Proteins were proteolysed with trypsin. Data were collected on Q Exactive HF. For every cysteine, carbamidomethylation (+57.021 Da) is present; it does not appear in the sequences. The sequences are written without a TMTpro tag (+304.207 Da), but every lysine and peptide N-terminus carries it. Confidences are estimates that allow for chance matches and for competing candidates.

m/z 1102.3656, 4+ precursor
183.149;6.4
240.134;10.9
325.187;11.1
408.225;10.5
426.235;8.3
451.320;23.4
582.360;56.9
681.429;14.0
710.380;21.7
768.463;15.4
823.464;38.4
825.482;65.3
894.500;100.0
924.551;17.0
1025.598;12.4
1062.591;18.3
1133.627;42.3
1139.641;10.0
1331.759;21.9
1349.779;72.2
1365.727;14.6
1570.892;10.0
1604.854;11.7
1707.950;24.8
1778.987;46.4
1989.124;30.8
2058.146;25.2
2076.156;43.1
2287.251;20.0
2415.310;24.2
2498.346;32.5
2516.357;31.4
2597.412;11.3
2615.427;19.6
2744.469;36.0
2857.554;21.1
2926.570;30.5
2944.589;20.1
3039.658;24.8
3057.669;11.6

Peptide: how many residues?
Number of residues: 37.

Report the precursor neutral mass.
Computed: 4405.433 Da. Method: (m/z − 1.00728) × 4.

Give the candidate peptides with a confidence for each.
NSFGLAPAAPLQVHAPLSPNQTVEISLPLNTVGSVMK [99%]

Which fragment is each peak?
int(APA): 240.134
int(PLN): 325.187
int(PLNT): 426.235
y1: 451.320
y2: 582.360
y3: 681.429
b4: 710.380
y4: 768.463
b5: 823.464
y5: 825.482
b6: 894.500
y6: 924.551
y7: 1025.598
b8: 1062.591
b9: 1133.627
y8: 1139.641
y10-H2O: 1331.759
y10: 1349.779
b13: 1570.892
b14: 1707.950
b15: 1778.987
b17: 1989.124
b18-H2O: 2058.146
b18: 2076.156
b20: 2287.251
b21: 2415.310
b22-H2O: 2498.346
b22: 2516.357
b23-H2O: 2597.412
b23: 2615.427
b24: 2744.469
b25: 2857.554
b26-H2O: 2926.570
b26: 2944.589
b27-H2O: 3039.658
b27: 3057.669